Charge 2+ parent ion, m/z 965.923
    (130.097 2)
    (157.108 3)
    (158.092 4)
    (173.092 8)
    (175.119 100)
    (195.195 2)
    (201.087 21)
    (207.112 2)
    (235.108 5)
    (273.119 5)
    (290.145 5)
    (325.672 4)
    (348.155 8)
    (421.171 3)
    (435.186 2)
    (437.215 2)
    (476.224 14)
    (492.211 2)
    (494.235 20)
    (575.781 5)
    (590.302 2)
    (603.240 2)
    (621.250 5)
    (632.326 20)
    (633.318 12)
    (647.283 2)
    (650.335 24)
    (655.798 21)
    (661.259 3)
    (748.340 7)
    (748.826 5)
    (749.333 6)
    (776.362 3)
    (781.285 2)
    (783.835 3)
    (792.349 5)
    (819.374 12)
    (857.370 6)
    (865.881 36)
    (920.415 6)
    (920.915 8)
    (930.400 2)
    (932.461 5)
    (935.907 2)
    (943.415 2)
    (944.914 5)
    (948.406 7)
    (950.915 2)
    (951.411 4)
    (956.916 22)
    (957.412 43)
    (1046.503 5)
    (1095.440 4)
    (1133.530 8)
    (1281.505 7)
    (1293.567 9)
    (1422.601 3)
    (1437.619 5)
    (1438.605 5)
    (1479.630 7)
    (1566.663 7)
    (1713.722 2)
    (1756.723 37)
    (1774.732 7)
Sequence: AEFSGEC(+57.02)SNLADRGFDR (99%)
Modifications: carbamidomethylation on C7 | Monoisotopic mass: 1929.8275 Da | Intensity explained: 87% | From protein: Beta-crystallin B1 (CRYBB1, P53674)
Marked peaks: 157.108 is y1-H2O+, 158.092 is y1-NH3+, 173.092 is a2+, 175.119 is y1+, 201.087 is b2+, 207.112 is internal FS-CO, 235.108 is internal FS, 273.119 is y2-NH3+, 290.145 is y2+, 348.155 is b3+, 421.171 is internal EFSG, 435.186 is b4+, 437.215 is y3+, 476.224 is y4-H2O+, 492.211 is b5+, 494.235 is y4+, 575.781 is y10++, 603.240 is b6-H2O+, 621.250 is b6+, 632.326 is y5-H2O+, 647.283 is y11-NH3++, 650.335 is y5+, 655.798 is y11++, 748.340 is y6-NH3+, 748.826 is y13++, 749.333 is y13++ isotope, 781.285 is b7+, 783.835 is y14-NH3++, 792.349 is y14++, 819.374 is y7-NH3+, 857.370 is y15-NH3++, 865.881 is y15++, 930.400 is y16++, 932.461 is y8-NH3+, 956.916 is prec-H2O++, 957.412 is prec-NH3++, 1046.503 is y9-NH3+, 1095.440 is b10+, 1133.530 is y10-NH3+, 1281.505 is b12+, 1293.567 is y11-NH3+, 1422.601 is y12-NH3+, 1479.630 is y13-NH3+, 1566.663 is y14-NH3+, 1713.722 is y15-NH3+, 1756.723 is b16+

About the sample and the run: The specimen is from Homo sapiens. Recorded for this sample: material: lens fiber cells; extract: urea-insoluble fraction; lens region: cortex. Digestion protease: trypsin. These are HCD spectra acquired on Q Exactive.